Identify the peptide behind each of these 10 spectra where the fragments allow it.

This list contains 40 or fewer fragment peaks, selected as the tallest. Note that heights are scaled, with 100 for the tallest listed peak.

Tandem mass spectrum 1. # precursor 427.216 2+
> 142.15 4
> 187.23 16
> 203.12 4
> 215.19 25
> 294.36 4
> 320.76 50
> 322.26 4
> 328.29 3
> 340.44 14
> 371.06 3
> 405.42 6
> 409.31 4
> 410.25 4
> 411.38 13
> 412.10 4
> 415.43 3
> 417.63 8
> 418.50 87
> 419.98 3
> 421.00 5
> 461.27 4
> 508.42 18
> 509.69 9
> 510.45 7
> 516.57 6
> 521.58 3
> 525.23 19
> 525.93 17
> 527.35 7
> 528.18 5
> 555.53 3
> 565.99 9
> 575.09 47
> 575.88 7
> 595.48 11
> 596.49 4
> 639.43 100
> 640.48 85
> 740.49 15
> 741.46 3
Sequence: LTMDAFR
Chance of being right: 80%
Close rivals: none in contention
Observed mass: 852.417 Da
Peak assignments: a2 (187.23) | b2 (215.19) | y2 (322.26) | b3-H2O (328.29) | p-H2O++ (418.50) | b4 (461.27) | y4 (508.42) | y5 (639.43) | y6 (740.49) | y6 isotope (741.46)

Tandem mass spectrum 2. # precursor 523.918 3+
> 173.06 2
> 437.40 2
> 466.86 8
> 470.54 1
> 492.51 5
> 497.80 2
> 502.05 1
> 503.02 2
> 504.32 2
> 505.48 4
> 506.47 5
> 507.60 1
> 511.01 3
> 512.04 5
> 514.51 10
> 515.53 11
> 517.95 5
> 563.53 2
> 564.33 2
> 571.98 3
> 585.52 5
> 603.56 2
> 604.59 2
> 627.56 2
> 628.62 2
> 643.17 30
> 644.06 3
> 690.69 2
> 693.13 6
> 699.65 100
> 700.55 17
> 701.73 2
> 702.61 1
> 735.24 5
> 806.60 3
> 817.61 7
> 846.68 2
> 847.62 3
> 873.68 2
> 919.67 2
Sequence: TAIDETSTDGEFKR
Chance of being right: 70%
Close rivals: none in contention
Observed mass: 1568.732 Da
Peak assignments: b2 (173.06) | y12+++ (466.86) | p-H2O+++ (517.95) | y10++ (585.52) | y11++ (643.17) | y12++ (699.65) | y13++ (735.24)

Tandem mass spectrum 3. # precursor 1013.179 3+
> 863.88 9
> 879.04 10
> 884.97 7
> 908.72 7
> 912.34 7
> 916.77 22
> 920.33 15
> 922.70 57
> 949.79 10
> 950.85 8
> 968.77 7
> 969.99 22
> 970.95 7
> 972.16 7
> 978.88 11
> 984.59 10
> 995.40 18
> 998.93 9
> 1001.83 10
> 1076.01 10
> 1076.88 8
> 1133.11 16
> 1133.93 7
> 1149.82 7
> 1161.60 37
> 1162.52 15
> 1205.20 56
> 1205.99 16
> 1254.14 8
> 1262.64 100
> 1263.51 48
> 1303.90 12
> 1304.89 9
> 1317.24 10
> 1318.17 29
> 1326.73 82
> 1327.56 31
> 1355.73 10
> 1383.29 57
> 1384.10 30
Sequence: SWLQDSGNLVVLFEEEGGKPSGVSFVTR
Chance of being right: 60%
Close rivals: none in contention
Observed mass: 3036.515 Da
Peak assignments: y16++ (863.88) | y17++ (920.33) | y18++ (969.99) | b18-H2O++ (972.16) | y20++ (1076.01) | y22++ (1161.60)

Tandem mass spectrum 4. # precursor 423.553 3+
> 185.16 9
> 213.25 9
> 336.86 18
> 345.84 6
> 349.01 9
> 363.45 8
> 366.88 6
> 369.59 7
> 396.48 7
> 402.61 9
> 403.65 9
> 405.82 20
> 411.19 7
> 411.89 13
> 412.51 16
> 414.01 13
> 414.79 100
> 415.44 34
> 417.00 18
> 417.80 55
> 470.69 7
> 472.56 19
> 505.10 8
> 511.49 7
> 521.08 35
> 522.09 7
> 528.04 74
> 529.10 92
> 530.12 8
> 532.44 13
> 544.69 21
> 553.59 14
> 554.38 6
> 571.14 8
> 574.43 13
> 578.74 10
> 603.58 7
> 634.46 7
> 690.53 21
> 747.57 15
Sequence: no reliable match
Observed mass: 1267.637 Da

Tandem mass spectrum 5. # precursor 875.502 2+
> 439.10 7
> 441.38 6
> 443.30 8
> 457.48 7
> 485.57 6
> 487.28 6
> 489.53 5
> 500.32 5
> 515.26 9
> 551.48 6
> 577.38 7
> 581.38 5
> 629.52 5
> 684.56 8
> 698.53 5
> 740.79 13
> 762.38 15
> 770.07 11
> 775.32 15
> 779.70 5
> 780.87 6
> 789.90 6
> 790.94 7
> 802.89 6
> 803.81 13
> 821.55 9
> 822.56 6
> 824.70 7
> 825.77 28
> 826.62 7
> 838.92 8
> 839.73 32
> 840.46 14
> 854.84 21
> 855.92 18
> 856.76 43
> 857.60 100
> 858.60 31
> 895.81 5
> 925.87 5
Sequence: unidentified
Observed mass: 1748.989 Da

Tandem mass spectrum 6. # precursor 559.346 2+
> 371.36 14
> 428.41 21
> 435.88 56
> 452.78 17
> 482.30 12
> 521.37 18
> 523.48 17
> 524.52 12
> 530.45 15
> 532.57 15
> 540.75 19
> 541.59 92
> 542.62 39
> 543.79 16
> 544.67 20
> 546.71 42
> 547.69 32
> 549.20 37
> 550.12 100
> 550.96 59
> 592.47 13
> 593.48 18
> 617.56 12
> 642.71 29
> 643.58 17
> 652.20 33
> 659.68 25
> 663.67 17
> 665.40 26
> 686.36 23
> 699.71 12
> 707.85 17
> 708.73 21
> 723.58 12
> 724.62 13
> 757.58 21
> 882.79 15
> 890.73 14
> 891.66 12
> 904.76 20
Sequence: no reliable match
Observed mass: 1116.677 Da

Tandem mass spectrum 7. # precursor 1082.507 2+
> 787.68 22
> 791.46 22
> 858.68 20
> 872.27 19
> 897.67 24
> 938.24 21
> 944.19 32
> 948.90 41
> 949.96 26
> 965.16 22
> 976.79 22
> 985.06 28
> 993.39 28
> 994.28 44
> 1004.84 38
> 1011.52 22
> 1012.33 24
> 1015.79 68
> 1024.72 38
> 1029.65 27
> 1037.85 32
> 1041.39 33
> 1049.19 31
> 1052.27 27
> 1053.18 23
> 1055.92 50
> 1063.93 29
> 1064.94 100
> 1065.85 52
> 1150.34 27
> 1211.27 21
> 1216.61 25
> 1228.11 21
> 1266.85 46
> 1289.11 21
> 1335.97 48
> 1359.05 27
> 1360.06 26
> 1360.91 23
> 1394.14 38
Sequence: unassigned
Observed mass: 2162.999 Da

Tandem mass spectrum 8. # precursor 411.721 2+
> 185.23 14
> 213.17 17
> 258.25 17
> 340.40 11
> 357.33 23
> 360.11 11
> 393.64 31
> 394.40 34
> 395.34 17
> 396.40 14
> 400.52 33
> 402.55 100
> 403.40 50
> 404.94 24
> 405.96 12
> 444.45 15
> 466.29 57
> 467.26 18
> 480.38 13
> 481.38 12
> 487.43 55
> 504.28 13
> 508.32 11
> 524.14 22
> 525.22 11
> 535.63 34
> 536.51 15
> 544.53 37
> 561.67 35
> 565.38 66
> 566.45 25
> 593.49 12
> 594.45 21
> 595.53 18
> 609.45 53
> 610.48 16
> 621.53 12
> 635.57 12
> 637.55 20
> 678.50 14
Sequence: SGLVGFDK
Chance of being right: 65%
Close rivals: none in contention
Observed mass: 821.427 Da
Peak assignments: b3 (258.25) | b4 (357.33) | p-H2O++ (402.55) | y4 (466.29) | y4 isotope (467.26) | y5 (565.38) | y5 isotope (566.45) | y6 (678.50)

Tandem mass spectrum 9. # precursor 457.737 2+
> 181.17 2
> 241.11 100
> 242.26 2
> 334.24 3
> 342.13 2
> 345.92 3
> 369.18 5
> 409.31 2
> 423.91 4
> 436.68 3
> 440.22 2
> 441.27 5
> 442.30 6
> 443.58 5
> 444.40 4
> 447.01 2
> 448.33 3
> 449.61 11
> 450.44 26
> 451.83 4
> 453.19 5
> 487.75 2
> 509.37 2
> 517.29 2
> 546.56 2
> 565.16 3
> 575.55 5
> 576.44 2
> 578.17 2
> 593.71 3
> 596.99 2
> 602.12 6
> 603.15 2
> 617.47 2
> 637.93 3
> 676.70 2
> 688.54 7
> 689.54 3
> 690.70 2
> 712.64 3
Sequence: unidentified
Observed mass: 913.459 Da

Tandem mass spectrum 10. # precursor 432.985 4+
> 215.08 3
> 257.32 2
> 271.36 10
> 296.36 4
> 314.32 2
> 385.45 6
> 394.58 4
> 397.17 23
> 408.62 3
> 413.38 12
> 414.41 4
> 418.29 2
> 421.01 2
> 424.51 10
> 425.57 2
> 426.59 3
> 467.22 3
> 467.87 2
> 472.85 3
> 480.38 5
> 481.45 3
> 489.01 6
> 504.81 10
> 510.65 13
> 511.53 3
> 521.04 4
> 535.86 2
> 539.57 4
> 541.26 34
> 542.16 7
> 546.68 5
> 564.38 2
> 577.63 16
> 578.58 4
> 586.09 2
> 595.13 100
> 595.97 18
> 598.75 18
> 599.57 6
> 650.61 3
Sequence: LSIVQPDDWHLHLR
Chance of being right: 95%
Close rivals: none in contention
Theoretical neutral mass: 1727.9107 Da
Observed mass: 1727.911 Da
Peak assignments: b5++ or y2-NH3 (271.36) | y9+++ (397.17) | b4 (413.38) | b4 isotope (414.41) | y12+++ (510.65) | b5 (541.26) | b5 isotope (542.16) | y9++ (595.13)

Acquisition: The sample was sourced from Selaginella moellendorffii. The digesting enzyme was trypsin. Run on Orbitrap Fusion Lumos. Fragments were measured at unit resolution, so match them within 0.5 m/z.